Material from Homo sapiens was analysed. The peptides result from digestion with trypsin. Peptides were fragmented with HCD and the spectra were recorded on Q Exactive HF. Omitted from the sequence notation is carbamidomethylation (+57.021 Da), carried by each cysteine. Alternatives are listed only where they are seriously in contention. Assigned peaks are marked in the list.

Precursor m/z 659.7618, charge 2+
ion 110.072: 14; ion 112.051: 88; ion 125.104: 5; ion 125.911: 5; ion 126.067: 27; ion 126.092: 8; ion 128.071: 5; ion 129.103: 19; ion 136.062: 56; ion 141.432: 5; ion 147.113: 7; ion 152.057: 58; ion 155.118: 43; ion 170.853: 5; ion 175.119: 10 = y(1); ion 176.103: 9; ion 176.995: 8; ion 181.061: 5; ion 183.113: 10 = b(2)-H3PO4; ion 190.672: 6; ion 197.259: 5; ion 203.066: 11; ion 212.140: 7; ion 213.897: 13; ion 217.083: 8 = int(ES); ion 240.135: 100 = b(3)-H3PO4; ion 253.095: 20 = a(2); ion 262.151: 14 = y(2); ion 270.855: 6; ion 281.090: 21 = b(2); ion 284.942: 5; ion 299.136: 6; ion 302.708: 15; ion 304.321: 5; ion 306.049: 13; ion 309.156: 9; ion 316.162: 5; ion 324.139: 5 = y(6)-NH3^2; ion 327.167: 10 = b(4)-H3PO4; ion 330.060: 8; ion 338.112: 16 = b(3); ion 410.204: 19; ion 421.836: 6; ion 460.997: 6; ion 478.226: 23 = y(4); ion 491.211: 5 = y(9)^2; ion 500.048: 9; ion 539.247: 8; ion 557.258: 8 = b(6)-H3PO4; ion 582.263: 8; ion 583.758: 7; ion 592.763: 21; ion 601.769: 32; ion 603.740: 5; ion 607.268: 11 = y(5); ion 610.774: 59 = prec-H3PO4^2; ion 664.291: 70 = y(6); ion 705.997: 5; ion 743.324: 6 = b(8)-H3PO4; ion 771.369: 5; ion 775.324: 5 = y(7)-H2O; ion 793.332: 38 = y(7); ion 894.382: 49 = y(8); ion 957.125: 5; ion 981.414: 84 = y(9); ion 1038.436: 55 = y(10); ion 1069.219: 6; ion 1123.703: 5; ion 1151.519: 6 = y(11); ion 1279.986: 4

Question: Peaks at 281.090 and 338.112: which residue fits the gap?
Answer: Peak-to-peak difference 57.022; matches glycine (G), residue mass 57.021.

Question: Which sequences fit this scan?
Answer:
1. S[Phospho]LGSTEGESESR (0.99)